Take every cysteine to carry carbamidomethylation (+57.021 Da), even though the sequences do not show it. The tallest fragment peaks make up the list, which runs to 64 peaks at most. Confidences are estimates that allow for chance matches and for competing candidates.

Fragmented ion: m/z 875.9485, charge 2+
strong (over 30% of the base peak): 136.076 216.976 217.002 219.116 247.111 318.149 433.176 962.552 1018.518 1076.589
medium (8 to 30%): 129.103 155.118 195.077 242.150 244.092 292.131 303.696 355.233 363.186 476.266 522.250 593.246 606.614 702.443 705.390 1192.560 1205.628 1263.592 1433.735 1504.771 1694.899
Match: M(+15.99)VADLENPYLLITDK, 99%
Calculated monoisotopic mass: 1749.8859 Da
Mass error: -2.0 ppm
Intensity explained: 59%
Source protein: Chaperonin GroEL (groEL, Q8CWW6)
Measured neutral mass: 1749.882 Da
Peak labels: a2 at 219.116, b2 at 247.111, b3 at 318.149, y8 at 962.552, immonium Y at 136.076, y9 at 1076.589, b4 at 433.176, y10 at 1205.628, y13 at 1504.771, y4 at 476.266, y6 at 702.443, y12 at 1433.735, internal EN at 244.092, y3 at 363.186, y1-H2O at 129.103

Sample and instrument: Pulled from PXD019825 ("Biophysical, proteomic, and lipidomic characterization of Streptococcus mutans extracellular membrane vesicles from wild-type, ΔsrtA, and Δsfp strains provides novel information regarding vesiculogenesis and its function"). Organism(s): Streptococcus mutans serotype C. Experimental condition: material: cytoplasmic membrane; medium: Terleckyj defined medium; genotype: sfp deletion. Digestion of the proteins employed trypsin. Measured on Q Exactive HF.